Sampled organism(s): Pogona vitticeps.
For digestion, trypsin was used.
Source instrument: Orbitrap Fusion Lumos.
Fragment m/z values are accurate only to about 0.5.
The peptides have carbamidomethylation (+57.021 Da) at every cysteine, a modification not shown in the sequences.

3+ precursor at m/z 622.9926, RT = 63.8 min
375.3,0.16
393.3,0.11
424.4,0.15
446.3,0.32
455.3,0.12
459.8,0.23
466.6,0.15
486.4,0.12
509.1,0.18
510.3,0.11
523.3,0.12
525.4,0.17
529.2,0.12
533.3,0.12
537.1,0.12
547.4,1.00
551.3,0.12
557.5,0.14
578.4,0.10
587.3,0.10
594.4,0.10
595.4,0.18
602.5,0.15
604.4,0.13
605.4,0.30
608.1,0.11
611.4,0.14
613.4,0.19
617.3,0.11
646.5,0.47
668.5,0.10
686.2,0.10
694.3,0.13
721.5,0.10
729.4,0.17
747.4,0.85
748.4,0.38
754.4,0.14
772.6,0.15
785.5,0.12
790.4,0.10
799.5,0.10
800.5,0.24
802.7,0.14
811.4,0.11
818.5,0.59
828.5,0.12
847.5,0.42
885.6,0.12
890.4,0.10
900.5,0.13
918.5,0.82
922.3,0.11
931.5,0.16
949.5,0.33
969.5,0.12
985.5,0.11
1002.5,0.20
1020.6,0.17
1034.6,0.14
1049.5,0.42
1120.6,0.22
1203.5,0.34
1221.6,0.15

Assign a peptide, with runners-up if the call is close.
KYTPEEVAMATVTALSR, almost certain

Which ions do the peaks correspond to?
375.3 y3, 446.3 y4, 547.4 y5, 646.5 y6, 747.4 y7, 818.5 y8, 949.5 y9, 1020.6 y10, 393.3 b3, 847.5 b7, 424.4 b7++, 918.5 b8, 459.8 b8++, 1049.5 b9, 525.4 b9++, 1120.6 b10, 1221.6 b11, 611.4 b11++, 900.5 b8-H2O, 617.3 precursor-H2O+++

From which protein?
Fructose-bisphosphate aldolase (ALDOB, A0ABM5FRT4), residues 243 to 259.